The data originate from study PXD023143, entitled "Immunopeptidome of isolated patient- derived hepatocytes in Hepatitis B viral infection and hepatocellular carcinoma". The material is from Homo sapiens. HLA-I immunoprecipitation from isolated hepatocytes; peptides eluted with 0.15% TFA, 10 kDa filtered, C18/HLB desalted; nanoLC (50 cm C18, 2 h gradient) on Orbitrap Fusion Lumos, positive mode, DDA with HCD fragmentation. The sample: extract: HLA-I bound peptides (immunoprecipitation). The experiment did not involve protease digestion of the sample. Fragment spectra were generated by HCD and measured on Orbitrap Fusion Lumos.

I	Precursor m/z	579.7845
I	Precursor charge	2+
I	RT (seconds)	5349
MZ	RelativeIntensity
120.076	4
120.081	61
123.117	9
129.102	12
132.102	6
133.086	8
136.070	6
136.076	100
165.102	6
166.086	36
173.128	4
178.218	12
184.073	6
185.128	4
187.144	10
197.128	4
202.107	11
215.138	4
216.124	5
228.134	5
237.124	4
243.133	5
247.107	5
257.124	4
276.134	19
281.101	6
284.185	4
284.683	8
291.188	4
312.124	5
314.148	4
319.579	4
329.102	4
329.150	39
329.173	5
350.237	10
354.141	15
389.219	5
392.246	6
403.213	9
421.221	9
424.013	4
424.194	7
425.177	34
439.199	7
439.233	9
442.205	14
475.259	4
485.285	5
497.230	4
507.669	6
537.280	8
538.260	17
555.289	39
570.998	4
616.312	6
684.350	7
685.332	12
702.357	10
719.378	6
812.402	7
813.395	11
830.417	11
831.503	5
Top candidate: QQNALFQYF (confidence 99%)
Elemental formula: C55H75N13O15
Calculated mass: 1157.5506 Da
Precursor mass error: +3.4 ppm
Explained intensity: 65%
Bonds covered: 6 of 8
From protein: Protein strawberry notch homolog 1 (SBNO1, A3KN83)
Order taken from the database: N3-A4
Fragment assignments:
166.086  y1
329.150  y2
257.124  b2
442.205  b4
555.289  b5
702.357  b6
830.417  b7
439.199  y3-H2O
354.141  b3-NH3
424.194  b4-H2O
425.177  b4-NH3
537.280  b5-H2O
538.260  b5-NH3
684.350  b6-H2O
685.332  b6-NH3
812.402  b7-H2O
813.395  b7-NH3
185.128  int(AL)
276.134  int(FQ)
314.148  int(QNA)
389.219  int(LFQ)
120.081  imm. F
136.076  imm. Y